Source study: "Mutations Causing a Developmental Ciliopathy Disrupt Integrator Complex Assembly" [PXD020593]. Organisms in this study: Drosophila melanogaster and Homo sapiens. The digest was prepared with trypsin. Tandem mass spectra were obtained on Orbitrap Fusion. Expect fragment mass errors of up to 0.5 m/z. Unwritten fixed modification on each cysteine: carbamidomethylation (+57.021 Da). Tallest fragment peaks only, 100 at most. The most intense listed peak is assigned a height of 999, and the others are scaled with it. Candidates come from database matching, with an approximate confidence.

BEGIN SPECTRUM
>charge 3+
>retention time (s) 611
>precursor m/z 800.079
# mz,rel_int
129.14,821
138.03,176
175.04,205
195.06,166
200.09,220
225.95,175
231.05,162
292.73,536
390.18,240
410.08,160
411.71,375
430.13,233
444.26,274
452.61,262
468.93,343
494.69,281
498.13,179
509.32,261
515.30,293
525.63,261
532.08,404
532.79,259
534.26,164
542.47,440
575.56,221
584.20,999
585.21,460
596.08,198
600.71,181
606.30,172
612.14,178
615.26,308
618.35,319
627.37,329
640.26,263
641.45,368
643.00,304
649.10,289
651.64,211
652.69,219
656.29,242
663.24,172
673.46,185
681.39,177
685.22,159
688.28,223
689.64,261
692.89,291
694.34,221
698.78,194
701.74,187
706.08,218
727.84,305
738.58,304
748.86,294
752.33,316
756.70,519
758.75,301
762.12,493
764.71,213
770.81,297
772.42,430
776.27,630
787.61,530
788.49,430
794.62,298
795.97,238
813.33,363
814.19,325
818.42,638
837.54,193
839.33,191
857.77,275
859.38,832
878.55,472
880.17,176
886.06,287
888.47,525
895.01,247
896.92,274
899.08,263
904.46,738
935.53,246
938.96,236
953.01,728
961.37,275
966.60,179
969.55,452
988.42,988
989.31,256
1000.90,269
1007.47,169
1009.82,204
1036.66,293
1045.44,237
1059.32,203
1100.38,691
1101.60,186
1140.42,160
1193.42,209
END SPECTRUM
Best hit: KAEDAKPQTQAELESSTPPSKR, very high, 99%
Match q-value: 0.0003
From protein: Protein suppressor of sable (su(sable), P22293)
Residues: 588-609
Species: Drosophila melanogaster
Observed mass: 2397.215 Da
Assignments:
  175.04 y1+
  200.09 b2+
  292.73 y5++
  390.18 y3+
  444.26 b4+
  498.13 b5-NH3+
  515.30 b5+
  584.20 y5+
  585.21 y5+ isotope
  651.64 y12++
  685.22 y6+
  706.08 b13++
  772.42 y7+
  859.38 y8+
  878.55 y16++
  969.55 b9+
  988.42 y9+
  989.31 y9+ isotope
  1100.38 y20++